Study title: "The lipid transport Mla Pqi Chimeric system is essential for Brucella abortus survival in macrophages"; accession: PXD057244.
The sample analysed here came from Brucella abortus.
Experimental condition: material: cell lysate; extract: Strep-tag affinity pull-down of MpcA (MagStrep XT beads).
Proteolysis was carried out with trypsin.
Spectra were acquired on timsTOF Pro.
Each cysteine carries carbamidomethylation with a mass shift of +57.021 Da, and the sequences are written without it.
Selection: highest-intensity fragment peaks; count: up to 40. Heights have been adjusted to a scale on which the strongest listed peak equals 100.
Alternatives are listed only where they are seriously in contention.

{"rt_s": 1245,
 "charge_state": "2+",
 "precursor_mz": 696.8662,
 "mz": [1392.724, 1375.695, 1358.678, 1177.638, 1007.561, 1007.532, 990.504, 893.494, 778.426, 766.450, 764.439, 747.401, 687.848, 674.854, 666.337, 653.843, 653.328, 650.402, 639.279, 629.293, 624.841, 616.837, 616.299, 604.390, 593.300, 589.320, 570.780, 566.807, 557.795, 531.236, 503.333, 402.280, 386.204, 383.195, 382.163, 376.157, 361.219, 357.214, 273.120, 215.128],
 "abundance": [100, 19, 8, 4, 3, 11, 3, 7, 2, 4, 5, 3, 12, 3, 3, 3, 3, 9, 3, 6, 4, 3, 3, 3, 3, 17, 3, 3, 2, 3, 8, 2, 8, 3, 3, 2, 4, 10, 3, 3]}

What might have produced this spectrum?
SGAGLNENFTVRK - firm, 99%

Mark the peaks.
273.120 [b_4]; 386.204 [b_5]; 402.280 [y_3]; 503.333 [y_4]; 589.320 [y_10^2]; 624.841 [y_11^2]; 629.293 [b_7]; 650.402 [y_5]; 764.439 [y_6]; 893.494 [y_7]; 990.504 [y_8-NH3]; 1007.532 [y_8]; 1177.638 [y_10]; 1392.724 [precursor]

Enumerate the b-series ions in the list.
b4, b5 and b7.

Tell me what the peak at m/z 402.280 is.
The identity of the m/z 402.280 peak is y_3: the last 3 residues (VRK), charge 1+.